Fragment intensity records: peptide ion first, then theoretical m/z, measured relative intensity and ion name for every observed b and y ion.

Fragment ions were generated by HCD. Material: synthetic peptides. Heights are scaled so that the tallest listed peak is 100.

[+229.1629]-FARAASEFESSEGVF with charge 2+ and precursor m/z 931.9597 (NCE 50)
picco 166.086: 50.0 "y1"
picco 265.155: 3.6 "y2"
picco 377.239: 100.0 "b1"
picco 448.276: 57.1 "b2"
picco 481.766: 69.0 "b7²⁺"
picco 555.301: 14.3 "b8²⁺"
picco 604.377: 20.2 "b3"
picco 619.822: 21.4 "b9²⁺"
picco 663.338: 6.0 "b10²⁺"
picco 675.414: 4.8 "b4"
picco 746.451: 6.0 "b5"
picco 833.483: 6.0 "b6"
picco 962.526: 19.0 "b7"
picco 1109.594: 3.6 "b8"
picco 1238.637: 6.0 "b9"

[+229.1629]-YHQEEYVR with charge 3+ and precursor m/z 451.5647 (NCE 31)
picco 175.119: 34.0 "y1"
picco 265.650: 22.0 "b2²⁺"
picco 274.187: 10.0 "y2"
picco 329.679: 35.0 "b3²⁺"
picco 393.234: 76.0 "b1"
picco 394.200: 18.0 "b4²⁺"
picco 437.251: 39.0 "y3"
picco 458.722: 17.0 "b5²⁺"
picco 480.730: 8.0 "y7²⁺"
picco 530.292: 100.0 "b2"
picco 540.253: 5.0 "b6²⁺"
picco 566.293: 63.0 "y4"
picco 658.351: 4.0 "b3"
picco 695.336: 81.0 "y5"
picco 787.394: 3.0 "b4"
picco 823.394: 35.0 "y6"

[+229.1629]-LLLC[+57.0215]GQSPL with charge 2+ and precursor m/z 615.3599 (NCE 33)
picco 132.102: 1.0 "y1"
picco 229.155: 100.0 "y2"
picco 316.187: 15.0 "y3"
picco 343.254: 8.0 "b1"
picco 456.338: 18.0 "b2"
picco 569.422: 23.0 "b3"
picco 729.453: 15.0 "b4"
picco 786.474: 11.0 "b5"
picco 914.533: 25.0 "b6"
picco 1001.565: 25.0 "b7"

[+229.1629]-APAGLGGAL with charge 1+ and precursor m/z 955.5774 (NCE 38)
picco 132.102: 2.0 "y1"
picco 203.139: 3.0 "y2"
picco 260.160: 2.0 "y3"
picco 301.207: 100.0 "b1"
picco 317.182: 4.0 "y4"
picco 398.260: 14.0 "b2"
picco 430.266: 2.0 "y5"
picco 469.297: 23.0 "b3"
picco 487.287: 3.0 "y6"
picco 526.319: 49.0 "b4"
picco 558.325: 1.0 "y7"
picco 639.403: 19.0 "b5"
picco 655.377: 24.0 "y8"
picco 696.424: 14.0 "b6"
picco 753.446: 16.0 "b7"
picco 824.483: 7.0 "b8"

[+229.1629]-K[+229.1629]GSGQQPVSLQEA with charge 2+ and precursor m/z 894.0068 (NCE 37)
picco 347.156: 3.0 "y3"
picco 522.814: 100.0 "b6²⁺"
picco 571.340: 15.0 "b7²⁺"
picco 587.428: 9.0 "b1"
picco 620.874: 33.0 "b8²⁺"
picco 644.450: 3.0 "b2"
picco 664.390: 27.0 "b9²⁺"
picco 720.932: 4.0 "b10²⁺"
picco 731.482: 2.0 "b3"
picco 743.393: 2.0 "y7"
picco 784.962: 3.0 "b11²⁺"
picco 788.503: 3.0 "b4"
picco 916.562: 17.0 "b5"
picco 1044.620: 29.0 "b6"
picco 1141.673: 1.0 "b7"
picco 1240.741: 4.0 "b8"
picco 1327.773: 2.0 "b9"

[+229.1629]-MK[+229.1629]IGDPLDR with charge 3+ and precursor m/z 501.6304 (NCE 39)
picco 175.119: 30.0 "y1"
picco 290.146: 2.0 "y2"
picco 359.738: 5.0 "b2²⁺"
picco 361.211: 3.0 "b1"
picco 416.280: 2.0 "b3²⁺"
picco 444.791: 4.0 "b4²⁺"
picco 500.283: 65.0 "y4"
picco 502.304: 100.0 "b5²⁺"
picco 550.831: 3.0 "b6²⁺"
picco 571.840: 1.0 "y8²⁺"
picco 607.373: 1.0 "b7²⁺"
picco 664.886: 7.0 "b8²⁺"
picco 672.331: 1.0 "y6"

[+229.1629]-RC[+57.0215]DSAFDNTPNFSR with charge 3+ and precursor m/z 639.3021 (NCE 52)
picco 175.119: 35.0 "y1"
picco 193.639: 13.0 "b1²⁺"
picco 262.151: 11.0 "y2"
picco 273.655: 7.0 "b2²⁺"
picco 310.661: 1.0 "y5²⁺"
picco 331.168: 100.0 "b3²⁺"
picco 361.185: 5.0 "y6²⁺"
picco 374.684: 17.0 "b4²⁺"
picco 386.271: 10.0 "b1"
picco 409.219: 7.0 "y3"
picco 410.203: 6.0 "b5²⁺"
picco 483.737: 3.0 "b6²⁺"
picco 523.262: 7.0 "y4"
picco 541.250: 12.0 "b7²⁺"
picco 546.302: 2.0 "b2"
picco 598.272: 2.0 "b8²⁺"
picco 620.315: 11.0 "y5"
picco 661.329: 8.0 "b3"
picco 721.363: 1.0 "y6"
picco 748.361: 4.0 "b4"
picco 819.398: 2.0 "b5"
picco 835.406: 2.0 "y7"
picco 1081.493: 2.0 "b7"